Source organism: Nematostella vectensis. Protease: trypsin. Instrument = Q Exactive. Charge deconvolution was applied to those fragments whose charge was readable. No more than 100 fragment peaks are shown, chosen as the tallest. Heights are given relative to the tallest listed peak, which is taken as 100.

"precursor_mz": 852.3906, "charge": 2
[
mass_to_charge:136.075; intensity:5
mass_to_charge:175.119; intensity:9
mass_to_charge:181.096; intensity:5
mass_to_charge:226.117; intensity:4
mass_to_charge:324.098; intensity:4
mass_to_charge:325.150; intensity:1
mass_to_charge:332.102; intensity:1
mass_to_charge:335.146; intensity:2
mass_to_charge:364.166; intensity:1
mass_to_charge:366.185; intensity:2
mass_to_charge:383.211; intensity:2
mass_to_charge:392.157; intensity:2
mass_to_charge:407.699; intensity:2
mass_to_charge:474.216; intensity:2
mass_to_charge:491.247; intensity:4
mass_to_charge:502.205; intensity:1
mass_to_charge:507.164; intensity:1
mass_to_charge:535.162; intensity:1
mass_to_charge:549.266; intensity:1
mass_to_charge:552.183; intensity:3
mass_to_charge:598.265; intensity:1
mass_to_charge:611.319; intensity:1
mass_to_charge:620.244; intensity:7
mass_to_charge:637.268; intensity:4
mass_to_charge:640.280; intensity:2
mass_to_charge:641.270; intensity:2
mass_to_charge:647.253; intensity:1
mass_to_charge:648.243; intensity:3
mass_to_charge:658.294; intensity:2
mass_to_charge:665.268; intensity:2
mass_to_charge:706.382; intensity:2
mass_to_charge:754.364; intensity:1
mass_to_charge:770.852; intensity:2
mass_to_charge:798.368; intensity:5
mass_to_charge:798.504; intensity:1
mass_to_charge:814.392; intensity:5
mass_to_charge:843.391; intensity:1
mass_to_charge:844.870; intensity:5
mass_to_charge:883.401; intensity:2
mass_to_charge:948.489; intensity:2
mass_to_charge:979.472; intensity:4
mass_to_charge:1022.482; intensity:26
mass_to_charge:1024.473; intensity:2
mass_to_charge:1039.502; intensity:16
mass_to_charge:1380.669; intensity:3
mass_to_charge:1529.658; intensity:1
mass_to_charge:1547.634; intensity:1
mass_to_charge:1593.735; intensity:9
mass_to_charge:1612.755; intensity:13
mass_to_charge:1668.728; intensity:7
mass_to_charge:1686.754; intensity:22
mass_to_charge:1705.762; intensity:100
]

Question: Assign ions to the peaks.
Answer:
175.12  y1
491.25  y3
814.39  y6
1039.50  y8
1380.67  y12
770.85  y13++
324.10  b2
552.18  b5
665.27  b6
1529.66  b13
474.22  y3-NH3
1022.48  y8-NH3
535.16  b5-NH3
647.25  b6-H2O
648.24  b6-NH3
637.27  a6
332.10  C(+57.02)GN internal
549.27  PQPPE internal
640.28  PPEC(+57.02)R internal
136.08  imm Y

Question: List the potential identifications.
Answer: {"YC(+57.02)GNGIPQPPEC(+57.02)RR": 0.99}